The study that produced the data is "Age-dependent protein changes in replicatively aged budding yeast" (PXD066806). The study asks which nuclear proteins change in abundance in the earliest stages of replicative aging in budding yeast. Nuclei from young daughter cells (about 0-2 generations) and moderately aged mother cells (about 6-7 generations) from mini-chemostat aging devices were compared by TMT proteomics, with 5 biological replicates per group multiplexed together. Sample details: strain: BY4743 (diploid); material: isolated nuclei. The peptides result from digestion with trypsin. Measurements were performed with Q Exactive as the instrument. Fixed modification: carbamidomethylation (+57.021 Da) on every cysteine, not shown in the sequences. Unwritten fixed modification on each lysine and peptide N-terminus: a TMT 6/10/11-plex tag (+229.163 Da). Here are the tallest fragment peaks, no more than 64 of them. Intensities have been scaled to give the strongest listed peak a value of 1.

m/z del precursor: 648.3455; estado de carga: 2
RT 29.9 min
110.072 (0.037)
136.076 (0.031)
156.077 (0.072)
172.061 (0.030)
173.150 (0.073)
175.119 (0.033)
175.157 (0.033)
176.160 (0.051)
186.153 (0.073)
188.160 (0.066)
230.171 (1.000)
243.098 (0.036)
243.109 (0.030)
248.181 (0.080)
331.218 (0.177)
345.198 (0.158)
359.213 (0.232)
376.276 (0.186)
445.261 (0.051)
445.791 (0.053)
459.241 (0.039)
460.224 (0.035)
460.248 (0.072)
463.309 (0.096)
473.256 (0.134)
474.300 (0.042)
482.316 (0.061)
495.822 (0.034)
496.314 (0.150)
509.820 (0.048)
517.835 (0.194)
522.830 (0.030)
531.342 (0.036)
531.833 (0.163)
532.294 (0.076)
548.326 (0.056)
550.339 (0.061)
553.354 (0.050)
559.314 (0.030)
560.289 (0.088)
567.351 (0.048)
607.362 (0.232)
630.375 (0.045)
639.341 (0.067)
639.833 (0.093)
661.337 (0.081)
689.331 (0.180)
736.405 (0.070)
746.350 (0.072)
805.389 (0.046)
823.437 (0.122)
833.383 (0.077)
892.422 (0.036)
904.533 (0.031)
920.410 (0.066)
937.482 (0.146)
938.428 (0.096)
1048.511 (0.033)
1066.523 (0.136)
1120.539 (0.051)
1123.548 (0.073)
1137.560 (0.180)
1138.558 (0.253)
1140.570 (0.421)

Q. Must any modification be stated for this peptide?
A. No, none.

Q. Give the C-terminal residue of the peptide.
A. K, that is, lysine.

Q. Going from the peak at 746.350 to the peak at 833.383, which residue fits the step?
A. Here the gap is 87.033, a match for serine (S) with its residue mass of 87.032.

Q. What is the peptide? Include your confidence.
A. ENSEGSSK
Posterior probability: 0.99

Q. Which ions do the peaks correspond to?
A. 230.171 tag ion, 359.213 b1, 607.362 y4, 376.276 y1, 689.331 b4, 331.218 a1, 937.482 y7, 473.256 b2, 823.437 y6, 463.309 y2, 639.833 prec-NH3(2+), 560.289 b3, 661.337 a4, 833.383 b6, 532.294 a3, 746.350 b5, 736.405 y5, 639.341 prec-H2O(2+), 920.410 b7, 550.339 y3, 445.261 a2, 805.389 a6, 892.422 a7

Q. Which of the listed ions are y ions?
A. y1, y2, y3, y4, y5, y6 and y7.

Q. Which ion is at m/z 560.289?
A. The annotation at m/z 560.289 is b3, which stands for the first 3 residues (ENS), charge 1+.

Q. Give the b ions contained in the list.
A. b1, b2, b3, b4, b5, b6 and b7.